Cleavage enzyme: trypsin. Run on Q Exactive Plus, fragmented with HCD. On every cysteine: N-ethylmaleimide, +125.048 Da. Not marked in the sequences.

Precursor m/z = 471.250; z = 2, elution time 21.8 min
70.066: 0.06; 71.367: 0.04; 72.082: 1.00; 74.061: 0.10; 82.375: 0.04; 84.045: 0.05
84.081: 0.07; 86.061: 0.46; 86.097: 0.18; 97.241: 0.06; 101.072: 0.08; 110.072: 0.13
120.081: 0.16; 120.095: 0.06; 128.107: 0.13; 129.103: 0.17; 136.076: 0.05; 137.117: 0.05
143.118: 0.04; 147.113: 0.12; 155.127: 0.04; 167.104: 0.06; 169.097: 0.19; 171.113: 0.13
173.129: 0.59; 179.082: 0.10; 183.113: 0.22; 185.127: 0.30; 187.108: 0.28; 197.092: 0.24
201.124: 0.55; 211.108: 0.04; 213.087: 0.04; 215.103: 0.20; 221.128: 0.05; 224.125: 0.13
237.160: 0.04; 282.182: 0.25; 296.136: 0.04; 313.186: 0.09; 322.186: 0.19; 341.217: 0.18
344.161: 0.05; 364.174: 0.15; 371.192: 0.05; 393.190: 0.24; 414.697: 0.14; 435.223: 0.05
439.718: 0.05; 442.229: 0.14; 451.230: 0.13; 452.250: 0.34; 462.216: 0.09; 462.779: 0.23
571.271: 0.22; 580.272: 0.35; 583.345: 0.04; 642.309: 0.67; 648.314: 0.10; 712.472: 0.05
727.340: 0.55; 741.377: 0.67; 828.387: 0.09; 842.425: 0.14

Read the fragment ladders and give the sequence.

The precursor m/z of 471.250 at charge 2+ translates to a neutral mass of 940.485 Da.

The y ions, taken from the C-terminus, build up from water plus a proton (19.018):
y1 185.127: +166.109 = R(+10.01)
y? 313.186: +128.059 = a gap that may be Q, or A + G (this step gives no order)
y? 442.229: +129.043 = E
y? 571.271: +129.042 = E
y? 642.309: +71.038 = A
y? 741.377: +99.068 = V
y? 842.425: +101.048 = T
Gap between the last y ion and the whole peptide (MH+): 99.07 = V

Reading, N- to C-terminus: VTVAEE<128.059>R[Label:13C(6)15N(4)] (unresolved stretches are given as masses).

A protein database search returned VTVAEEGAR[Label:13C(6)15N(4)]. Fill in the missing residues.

The gap of 128.059 is GA, calculated 128.059.
Its calculated mass is 940.485 Da, and the precursor gives 940.485.

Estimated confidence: very high, 99%
What each peak is: 185.127 y1, 313.186 y3, 442.229 y4, 571.271 y5, 642.309 y6, 741.377 y7, 371.192 y7++, 842.425 y8, 201.124 b2, 183.113 b2-H2O, 282.182 b3-H2O, 173.129 a2, 143.118 int(VA-CO), 171.113 int(VA), 72.082 imm(V), 74.061 imm(T), 84.045 imm(E-H2O)